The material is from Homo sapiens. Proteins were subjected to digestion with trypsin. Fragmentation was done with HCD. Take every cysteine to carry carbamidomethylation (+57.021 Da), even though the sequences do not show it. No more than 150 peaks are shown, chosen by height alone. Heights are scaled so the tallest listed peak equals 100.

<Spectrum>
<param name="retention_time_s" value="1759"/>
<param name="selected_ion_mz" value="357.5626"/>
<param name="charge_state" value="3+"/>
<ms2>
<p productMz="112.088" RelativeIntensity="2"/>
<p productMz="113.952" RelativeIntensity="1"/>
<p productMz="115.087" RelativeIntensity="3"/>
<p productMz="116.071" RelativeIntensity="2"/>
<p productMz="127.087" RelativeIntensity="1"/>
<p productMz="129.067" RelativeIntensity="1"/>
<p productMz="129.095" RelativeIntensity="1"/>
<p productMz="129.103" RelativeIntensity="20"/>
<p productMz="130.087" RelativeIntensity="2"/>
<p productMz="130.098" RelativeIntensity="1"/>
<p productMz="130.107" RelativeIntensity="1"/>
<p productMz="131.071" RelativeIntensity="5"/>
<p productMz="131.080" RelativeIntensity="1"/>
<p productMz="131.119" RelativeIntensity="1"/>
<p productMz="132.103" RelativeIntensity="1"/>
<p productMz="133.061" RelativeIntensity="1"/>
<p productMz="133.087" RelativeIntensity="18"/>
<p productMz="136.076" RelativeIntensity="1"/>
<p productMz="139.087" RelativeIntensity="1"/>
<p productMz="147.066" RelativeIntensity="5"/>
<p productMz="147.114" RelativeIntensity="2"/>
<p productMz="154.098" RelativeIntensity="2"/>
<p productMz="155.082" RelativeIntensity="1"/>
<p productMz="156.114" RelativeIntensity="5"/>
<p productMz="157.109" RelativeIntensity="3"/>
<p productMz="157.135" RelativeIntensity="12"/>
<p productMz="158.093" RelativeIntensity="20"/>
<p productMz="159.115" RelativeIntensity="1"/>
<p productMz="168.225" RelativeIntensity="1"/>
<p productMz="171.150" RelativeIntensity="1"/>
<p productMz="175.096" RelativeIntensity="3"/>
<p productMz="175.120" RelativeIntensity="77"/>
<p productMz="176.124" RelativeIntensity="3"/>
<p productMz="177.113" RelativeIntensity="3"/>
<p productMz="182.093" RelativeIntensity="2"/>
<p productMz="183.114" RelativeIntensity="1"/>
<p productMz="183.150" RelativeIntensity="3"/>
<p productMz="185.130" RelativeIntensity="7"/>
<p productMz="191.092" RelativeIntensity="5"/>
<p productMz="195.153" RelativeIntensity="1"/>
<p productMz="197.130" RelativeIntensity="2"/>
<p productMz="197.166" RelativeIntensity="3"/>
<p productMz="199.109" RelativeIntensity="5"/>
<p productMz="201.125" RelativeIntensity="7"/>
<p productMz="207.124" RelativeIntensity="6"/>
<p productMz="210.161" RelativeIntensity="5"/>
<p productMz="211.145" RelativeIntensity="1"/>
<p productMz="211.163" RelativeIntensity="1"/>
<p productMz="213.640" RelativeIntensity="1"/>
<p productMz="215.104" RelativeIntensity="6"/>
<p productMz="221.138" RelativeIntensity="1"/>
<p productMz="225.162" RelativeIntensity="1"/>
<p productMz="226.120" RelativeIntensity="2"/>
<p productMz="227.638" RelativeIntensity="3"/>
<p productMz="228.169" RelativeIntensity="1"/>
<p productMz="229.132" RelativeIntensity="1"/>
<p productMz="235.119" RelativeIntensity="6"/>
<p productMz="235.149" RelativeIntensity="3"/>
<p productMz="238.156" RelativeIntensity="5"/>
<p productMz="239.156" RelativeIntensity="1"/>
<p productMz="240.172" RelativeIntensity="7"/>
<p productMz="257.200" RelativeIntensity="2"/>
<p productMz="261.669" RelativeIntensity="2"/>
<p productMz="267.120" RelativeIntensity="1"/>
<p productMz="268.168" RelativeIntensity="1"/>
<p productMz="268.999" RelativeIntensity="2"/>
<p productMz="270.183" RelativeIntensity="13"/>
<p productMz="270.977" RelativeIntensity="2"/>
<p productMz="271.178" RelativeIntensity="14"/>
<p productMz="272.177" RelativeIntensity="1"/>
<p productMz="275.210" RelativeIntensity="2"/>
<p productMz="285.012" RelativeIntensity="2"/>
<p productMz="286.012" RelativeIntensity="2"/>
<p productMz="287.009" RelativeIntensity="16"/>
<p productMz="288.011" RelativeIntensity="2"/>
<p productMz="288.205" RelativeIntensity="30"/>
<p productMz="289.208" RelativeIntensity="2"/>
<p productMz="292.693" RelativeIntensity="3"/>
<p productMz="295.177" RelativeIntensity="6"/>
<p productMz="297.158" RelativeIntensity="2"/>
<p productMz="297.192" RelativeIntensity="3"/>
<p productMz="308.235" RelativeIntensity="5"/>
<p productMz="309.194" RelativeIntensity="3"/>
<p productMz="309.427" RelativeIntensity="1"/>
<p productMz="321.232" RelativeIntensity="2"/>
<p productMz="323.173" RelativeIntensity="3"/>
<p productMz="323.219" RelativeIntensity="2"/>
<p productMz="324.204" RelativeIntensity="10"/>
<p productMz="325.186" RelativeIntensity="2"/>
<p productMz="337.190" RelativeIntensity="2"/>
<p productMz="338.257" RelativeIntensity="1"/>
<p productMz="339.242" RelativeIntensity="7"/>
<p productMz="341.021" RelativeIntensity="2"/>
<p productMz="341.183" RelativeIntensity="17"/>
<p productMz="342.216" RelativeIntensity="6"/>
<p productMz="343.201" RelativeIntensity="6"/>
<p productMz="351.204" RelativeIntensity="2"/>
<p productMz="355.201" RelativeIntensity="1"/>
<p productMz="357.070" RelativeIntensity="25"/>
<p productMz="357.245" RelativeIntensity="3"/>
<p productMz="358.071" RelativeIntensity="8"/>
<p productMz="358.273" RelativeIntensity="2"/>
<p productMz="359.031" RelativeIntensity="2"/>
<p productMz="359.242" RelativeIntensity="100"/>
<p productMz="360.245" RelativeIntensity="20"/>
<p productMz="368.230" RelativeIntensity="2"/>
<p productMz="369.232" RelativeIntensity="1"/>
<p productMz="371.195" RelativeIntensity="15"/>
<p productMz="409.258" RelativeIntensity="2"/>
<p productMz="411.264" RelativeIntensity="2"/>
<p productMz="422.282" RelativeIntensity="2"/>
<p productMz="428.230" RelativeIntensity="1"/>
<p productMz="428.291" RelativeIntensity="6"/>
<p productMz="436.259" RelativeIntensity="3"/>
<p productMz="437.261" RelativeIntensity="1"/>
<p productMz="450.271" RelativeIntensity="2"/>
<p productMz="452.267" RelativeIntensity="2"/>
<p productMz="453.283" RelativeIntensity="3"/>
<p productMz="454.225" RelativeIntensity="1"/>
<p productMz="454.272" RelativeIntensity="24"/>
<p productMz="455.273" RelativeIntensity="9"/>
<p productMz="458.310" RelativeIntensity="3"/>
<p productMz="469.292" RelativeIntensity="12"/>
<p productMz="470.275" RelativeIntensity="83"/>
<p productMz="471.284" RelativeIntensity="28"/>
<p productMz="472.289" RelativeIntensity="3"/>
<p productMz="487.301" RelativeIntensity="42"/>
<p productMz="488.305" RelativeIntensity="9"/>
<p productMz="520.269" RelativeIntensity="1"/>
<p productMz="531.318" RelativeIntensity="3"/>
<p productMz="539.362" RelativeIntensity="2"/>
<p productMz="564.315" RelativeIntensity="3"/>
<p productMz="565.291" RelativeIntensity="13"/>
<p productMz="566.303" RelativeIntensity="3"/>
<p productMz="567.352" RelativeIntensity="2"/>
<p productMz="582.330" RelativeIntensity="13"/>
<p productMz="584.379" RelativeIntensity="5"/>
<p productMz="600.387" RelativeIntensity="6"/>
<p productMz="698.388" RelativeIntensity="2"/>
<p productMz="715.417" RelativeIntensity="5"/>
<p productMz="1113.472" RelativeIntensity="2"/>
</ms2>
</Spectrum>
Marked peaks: immonium R-17 (112.088), b2^2+ (129.103), y1-18 (157.109), int(AL-28) (157.135), y1-17 (158.093), y1 (175.120), y1 13C (176.124), int(AL) (185.130), int(VD) (215.104), b4-17^2+ (227.638), b2-17 (240.172), b2 (257.200), y2-17 (271.178), y2 (288.205), y2 13C (289.208), b5^2+ (292.693), b3-18 (338.257), b3-17 (339.242), y3-17 (342.216), int(KVD) (343.201), y3 (359.242), y3 13C (360.245), b4-18 (453.283), b4-17 (454.272), b4-17 13C (455.273), y4-18 (469.292), y4-17 (470.275), y4 (487.301), y4 13C (488.305), b5-17 (567.352), b5 (584.379), y5 (600.387), y6-17 (698.388), y6 (715.417)
ID: KKVDIQALR
Chance of being right: 99%
Modifications: none
Molecular formula: C47H87N15O13
Theoretical neutral mass: 1069.6608 Da
Intensity explained: 59%
Cleavages seen: 7 of 8
Protein: Unconventional myosin-If (MYO1F, O00160)
Residues: 812-820
Taxon: Homo sapiens
Stretches of unproven order: none